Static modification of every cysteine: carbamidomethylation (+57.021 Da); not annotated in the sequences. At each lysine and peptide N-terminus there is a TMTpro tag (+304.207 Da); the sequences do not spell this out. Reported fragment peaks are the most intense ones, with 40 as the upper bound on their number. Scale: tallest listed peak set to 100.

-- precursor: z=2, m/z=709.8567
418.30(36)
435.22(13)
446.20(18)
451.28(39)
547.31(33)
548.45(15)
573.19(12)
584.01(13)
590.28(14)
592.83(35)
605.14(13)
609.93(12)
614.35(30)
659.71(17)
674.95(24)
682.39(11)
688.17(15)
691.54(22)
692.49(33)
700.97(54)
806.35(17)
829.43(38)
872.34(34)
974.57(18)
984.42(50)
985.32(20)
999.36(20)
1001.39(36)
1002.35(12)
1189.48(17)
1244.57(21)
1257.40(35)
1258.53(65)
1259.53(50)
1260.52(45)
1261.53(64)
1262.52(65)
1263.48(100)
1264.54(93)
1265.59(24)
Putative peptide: LEYCNPYR - probable
Elemental formula: C57[13C]7H96N14[15N]2O18S | Calculated monoisotopic mass: 1417.6985 Da | Intensity explained: 26% | Cleavages seen: 4 of 7 | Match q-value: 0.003 | Organism: Homo sapiens | Neutral mass: 1417.699 Da | Order not shown by the fragments: Y3-N5, P6-Y7
Annotation:
ion	m/z
b1	418.30
y3	435.22
b2	547.31
b2 M+1	548.45
a3	682.39
precursor-H2O++	700.97
y6	872.34
b5	984.42
b5 M+1	985.32
y7	1001.39
y7 M+1	1002.35
b7	1244.57

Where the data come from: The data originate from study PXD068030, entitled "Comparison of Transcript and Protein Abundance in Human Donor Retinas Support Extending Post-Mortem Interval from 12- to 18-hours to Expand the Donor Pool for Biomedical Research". Sample species: Homo sapiens. Conditions of this sample: material: retina (macular punch inferior to fovea); mixed in multiplex: post-mortem interval 12 h and 18 h, 7 donors; fraction: high pH fraction 22% acetonitrile. Protease for the digest: trypsin. Peptides were fragmented with CID and the spectra were recorded on Orbitrap Eclipse. Fragment tolerance: 0.5 m/z.